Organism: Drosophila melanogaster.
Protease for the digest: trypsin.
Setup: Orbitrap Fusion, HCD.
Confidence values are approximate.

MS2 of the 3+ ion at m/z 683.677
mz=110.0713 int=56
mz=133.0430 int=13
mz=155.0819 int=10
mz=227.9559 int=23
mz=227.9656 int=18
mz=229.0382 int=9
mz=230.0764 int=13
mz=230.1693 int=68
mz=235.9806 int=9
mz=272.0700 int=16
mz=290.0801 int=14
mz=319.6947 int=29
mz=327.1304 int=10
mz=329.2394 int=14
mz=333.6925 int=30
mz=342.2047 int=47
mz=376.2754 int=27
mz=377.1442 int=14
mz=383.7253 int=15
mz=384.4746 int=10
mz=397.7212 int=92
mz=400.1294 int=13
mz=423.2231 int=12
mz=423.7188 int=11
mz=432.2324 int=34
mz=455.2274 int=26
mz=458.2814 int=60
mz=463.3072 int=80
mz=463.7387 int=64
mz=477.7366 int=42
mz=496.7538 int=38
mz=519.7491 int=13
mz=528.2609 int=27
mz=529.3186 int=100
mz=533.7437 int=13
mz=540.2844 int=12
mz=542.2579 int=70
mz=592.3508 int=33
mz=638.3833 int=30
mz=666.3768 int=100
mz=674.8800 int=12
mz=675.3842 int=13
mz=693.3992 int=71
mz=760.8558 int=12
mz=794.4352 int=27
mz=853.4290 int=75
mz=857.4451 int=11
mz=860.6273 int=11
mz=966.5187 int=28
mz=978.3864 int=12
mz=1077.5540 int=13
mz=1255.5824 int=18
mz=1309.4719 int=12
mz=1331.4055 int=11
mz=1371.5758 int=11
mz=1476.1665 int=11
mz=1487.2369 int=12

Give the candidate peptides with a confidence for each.
1) [TMT6plex]-VEAHQC[Carbamidomethyl]ELC[Carbamidomethyl]TESK[TMT6plex] (99%)

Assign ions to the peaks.
110.0713 is immonium H, 133.0430 is immonium C(cam), 230.1693 is cleaved tag, 272.0700 is int. C[Carbamidomethyl]E-H2O, 290.0801 is int. C[Carbamidomethyl]E, 329.2394 is b1, 333.6925 is b4(2+), 376.2754 is y1, 397.7212 is b5(2+), 458.2814 is b2, 463.3072 is y2, 477.7366 is b6(2+), 529.3186 is b3, 533.7437 is b7-NH3(2+), 542.2579 is b7(2+), 592.3508 is y3, 638.3833 is a4, 666.3768 is b4, 675.3842 is y4-H2O, 693.3992 is y4, 760.8558 is y10(2+), 794.4352 is b5, 853.4290 is y5, 966.5187 is y6, 1077.5540 is y7-H2O, 1255.5824 is y8

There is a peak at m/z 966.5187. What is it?
m/z 966.5187 corresponds to y6, i.e. the last 6 residues (LCTESK), charge 1+.

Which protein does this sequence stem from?
GH09876p (BEST:GH09876, Q9VJ22), residues 381 to 393.